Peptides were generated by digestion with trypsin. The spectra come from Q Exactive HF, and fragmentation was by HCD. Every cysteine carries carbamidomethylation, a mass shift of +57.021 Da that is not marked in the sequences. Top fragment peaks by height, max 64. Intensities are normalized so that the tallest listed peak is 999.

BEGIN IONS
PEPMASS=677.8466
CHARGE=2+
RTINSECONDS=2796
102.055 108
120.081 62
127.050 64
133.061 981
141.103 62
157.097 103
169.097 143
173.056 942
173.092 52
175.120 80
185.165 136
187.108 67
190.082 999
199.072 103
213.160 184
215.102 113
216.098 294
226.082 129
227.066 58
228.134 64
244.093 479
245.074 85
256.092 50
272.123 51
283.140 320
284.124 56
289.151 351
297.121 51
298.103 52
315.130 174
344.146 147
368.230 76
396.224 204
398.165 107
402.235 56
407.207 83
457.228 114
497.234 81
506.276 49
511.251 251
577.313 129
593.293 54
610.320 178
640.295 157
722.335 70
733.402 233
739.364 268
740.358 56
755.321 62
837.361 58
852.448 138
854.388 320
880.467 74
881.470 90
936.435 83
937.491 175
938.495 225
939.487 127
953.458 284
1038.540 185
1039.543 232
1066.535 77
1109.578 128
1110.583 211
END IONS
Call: VDPANIDEVIVGN [99%]
PTMs: none; Matched intensity: 65%; Bond coverage: 8 of 12; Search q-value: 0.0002
Peak identities:
y2	190.08
y1	133.06
y2-NH3	173.06
y3	289.15
internal-PAN	283.14
b8	854.39
b9	953.46
internal-PANID	511.25
a10 M+1	1039.54
internal-PANI	396.22
a10	1038.54
internal-VI	213.16
b6	610.32
internal-PANIDE	640.30
internal-DEV	344.15
internal-PA	169.10
internal-VI-CO	185.17
internal-IDEV	457.23
b2	215.10
immonium E	102.06
internal-DPAN	398.17
internal-VG	157.10
b9-NH3	936.44
b5	497.23
b10	1066.54
a2	187.11
internal-NI	228.13
internal-PA-CO	141.10
b8-NH3	837.36
internal-DPA	284.12
y4	402.24
b6-NH3	593.29
y3-NH3	272.12